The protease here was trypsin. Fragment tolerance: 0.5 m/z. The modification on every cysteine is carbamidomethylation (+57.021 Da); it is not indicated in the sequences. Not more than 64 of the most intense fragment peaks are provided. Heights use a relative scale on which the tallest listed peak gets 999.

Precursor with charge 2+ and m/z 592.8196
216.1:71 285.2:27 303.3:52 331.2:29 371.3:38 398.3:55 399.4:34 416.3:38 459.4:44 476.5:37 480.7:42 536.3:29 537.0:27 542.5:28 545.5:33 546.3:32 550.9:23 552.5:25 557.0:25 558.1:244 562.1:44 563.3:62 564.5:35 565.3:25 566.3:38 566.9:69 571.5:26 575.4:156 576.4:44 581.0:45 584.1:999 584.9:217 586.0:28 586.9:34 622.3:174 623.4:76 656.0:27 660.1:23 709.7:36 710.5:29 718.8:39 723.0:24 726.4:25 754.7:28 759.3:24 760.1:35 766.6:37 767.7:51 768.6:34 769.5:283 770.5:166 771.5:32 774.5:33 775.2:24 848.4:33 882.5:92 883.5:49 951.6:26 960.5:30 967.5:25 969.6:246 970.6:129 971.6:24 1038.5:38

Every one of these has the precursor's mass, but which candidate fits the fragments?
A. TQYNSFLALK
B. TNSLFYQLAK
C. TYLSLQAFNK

The peptide is TNSLFYQLAK (B).

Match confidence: 0.99
Ion assignments: {"b2": 216.1, "b3-H2O": 285.2, "y3": 331.2, "b4": 416.3, "y4": 459.4, "b5": 563.3, "precursor-H2O 2+": 584.1, "y5": 622.3, "y5 13C": 623.4, "b6": 726.4, "y6": 769.5, "y6 13C": 770.5, "y7": 882.5, "y7 13C": 883.5, "y8-H2O": 951.6, "b8": 967.5, "y8": 969.6, "y8 13C": 970.6, "b9": 1038.5}